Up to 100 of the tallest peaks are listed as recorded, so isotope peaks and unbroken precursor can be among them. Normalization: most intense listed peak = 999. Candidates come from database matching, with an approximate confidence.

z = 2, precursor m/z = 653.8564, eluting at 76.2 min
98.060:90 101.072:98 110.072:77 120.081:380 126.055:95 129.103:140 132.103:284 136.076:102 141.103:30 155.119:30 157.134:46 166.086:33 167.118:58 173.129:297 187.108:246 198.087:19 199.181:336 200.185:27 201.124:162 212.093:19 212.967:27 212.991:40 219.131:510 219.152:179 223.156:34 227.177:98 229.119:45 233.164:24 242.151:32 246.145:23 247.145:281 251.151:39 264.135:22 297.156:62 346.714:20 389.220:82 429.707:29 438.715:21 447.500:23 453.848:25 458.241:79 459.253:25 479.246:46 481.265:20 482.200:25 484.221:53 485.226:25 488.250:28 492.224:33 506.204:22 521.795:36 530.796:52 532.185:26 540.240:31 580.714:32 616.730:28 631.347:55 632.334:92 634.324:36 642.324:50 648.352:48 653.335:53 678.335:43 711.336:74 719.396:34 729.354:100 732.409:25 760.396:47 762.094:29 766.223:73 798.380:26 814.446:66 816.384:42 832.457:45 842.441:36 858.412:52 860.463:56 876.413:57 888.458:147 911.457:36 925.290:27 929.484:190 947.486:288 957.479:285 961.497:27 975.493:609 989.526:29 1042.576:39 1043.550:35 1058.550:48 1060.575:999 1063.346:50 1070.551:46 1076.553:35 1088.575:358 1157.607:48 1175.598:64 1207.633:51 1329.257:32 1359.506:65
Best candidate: VFLDREQSISL (secure)
PTMs: none; Elemental formula: C58H95N15O19; Precursor error: +4.1 ppm; Share of listed intensity explained: 58%; Backbone bonds with an ion: 10 of 10; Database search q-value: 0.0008; Protein's organism: Homo sapiens; Observed mass: 1305.698 Da; Order not fixed by the main ion series: none
Peak annotations: imm Q = 101.072, imm F = 120.081, y1 = 132.103, y2-H2O = 201.124, y2 = 219.131, a2 = 219.152, int. LD = 229.119, b2 = 247.145, b8-H2O++ = 479.246, b8++ = 488.250, y9++ = 530.796, b5 = 631.347, a6 = 732.409, b6 = 760.396, y7-H2O = 814.446, y7 = 832.457, a7 = 860.463, b7 = 888.458, y8-H2O = 929.484, y8 = 947.486, b8-H2O = 957.479, b8 = 975.493, y9-NH3 = 1043.550, y9 = 1060.575, b9-H2O = 1070.551, b9 = 1088.575, b10-H2O = 1157.607, b10 = 1175.598, y10 = 1207.633

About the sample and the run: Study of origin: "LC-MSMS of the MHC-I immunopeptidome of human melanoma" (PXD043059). The material is from Homo sapiens. Sample conditions: extract: MHC class I immunoprecipitated peptides. There was no protease digestion in this experiment. Data acquired on orbitrap.